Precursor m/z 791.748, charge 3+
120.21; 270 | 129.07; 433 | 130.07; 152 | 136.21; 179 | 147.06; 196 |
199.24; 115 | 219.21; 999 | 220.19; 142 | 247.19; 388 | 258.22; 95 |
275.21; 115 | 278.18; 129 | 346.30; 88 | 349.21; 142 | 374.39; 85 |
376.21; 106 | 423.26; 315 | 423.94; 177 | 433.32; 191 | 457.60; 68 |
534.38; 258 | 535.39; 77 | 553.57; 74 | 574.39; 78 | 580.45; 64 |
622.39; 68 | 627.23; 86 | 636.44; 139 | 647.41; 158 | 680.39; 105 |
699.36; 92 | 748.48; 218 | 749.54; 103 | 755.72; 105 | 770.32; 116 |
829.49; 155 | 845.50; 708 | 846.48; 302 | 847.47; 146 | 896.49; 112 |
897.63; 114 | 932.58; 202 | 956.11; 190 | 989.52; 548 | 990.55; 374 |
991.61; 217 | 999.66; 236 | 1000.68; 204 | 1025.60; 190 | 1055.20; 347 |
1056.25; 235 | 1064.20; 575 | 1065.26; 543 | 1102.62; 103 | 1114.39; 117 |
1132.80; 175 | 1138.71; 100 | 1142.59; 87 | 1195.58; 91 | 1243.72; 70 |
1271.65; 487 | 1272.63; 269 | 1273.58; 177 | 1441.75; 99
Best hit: FVESPRIPESELGSPTLTSAQK
How sure: 0.99
Other candidates: none
Modified residues: none; Chemical formula: C104H169N27O36; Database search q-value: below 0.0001; Neutral mass: 2372.222 Da
Explained peaks: 120.21 -> imm F; 129.07 -> y1-H2O; 147.06 -> y1; 219.21 -> a2; 247.19 -> b2; 258.22 -> y2-NH3; 275.21 -> y2; 346.30 -> y3; 376.21 -> b3; 423.26 -> y8(2+); 433.32 -> y4; 534.38 -> y5; 535.39 -> y5 isotope; 636.44 -> b11(2+); 647.41 -> y6; 699.36 -> b6-NH3; 748.48 -> y7; 749.54 -> y7 isotope; 829.49 -> b7 or y16(2+); 845.50 -> y8; 846.48 -> y8 isotope; 932.58 -> y9; 956.11 -> y18(2+); 989.52 -> y10; 990.55 -> y10 isotope; 999.66 -> y19(2+); 1055.20 -> y20-H2O(2+); 1064.20 -> y20(2+); 1102.62 -> y11; 1114.39 -> b21(2+); 1142.59 -> b10; 1243.72 -> a11; 1271.65 -> b11; 1272.63 -> b11 isotope; 1441.75 -> b13

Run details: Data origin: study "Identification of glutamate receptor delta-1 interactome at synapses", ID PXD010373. Derived from Mus musculus. Sample conditions: strain: Swiss; material: brain synaptic membrane fraction; time: postnatal day 15; extract: immunoprecipitation, on-bead tryptic digest. Protein cleavage by trypsin. Acquisition details: instrument Orbitrap Fusion Lumos, fragmentation HCD. Expect fragment mass errors of up to 0.5 m/z.